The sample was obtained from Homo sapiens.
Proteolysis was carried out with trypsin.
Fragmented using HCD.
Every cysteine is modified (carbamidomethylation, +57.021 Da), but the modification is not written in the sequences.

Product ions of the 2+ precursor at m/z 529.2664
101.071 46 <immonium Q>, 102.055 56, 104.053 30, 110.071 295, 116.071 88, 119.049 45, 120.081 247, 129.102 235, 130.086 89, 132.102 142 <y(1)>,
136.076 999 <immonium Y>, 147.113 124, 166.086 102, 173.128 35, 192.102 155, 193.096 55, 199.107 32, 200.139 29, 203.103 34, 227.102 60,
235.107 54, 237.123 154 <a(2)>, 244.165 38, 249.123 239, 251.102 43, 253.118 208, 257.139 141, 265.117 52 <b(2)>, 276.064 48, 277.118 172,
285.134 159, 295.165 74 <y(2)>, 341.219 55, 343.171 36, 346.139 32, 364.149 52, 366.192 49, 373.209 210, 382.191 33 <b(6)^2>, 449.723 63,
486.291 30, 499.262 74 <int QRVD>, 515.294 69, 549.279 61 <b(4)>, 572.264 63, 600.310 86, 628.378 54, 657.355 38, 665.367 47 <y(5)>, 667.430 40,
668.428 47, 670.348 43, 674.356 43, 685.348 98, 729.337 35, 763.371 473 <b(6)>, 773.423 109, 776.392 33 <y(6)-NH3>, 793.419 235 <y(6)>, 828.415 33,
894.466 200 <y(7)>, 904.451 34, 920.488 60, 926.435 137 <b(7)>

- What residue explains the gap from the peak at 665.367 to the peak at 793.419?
  The gap equals 128.052 and corresponds to glutamine (Q), which has a residue mass of 128.059.

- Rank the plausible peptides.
  YTQRVDYI (prob. 0.99)

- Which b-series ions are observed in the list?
  b2, b4, b6 and b7.

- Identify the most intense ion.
  The peak at m/z 136.076 belongs to immonium Y, i.e. the immonium ion of tyrosine.